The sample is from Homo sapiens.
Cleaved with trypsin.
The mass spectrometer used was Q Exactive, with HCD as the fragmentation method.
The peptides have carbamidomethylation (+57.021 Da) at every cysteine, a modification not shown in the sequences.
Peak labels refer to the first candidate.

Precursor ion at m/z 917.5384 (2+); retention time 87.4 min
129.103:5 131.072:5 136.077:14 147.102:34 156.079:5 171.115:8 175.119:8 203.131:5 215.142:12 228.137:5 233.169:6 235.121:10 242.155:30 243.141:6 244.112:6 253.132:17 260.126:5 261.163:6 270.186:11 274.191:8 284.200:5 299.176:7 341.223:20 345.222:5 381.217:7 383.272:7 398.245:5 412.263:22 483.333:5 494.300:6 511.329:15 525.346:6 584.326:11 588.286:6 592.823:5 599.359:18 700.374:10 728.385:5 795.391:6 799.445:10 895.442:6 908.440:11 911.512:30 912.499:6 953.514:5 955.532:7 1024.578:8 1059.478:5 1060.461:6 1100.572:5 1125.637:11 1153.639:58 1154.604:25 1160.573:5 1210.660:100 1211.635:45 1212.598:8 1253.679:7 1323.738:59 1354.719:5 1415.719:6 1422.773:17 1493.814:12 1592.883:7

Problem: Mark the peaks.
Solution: int. VA (171.12) | y1+ (175.12) | int. QV (228.14) | b2+ (242.16) | int. VAV (270.19) | y2+ (274.19) | int. AVL (284.20) | int. QVA (299.18) | b3+ (341.22) | int. VAVL (383.27) | int. QVAV (398.25) | b4+ (412.26) | a5+ (483.33) | b5-NH3+ (494.30) | b5+ (511.33) | y5+ (599.36) | y6+ (728.39) | y7+ (799.45) | y9+ (955.53) | y11+ (1153.64) | y12+ (1210.66) | y13+ (1323.74) | y15+ (1493.81) | y16+ (1592.88)

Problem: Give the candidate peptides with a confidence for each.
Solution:
  LQVAVLGPTGVAEPVEVR: 99%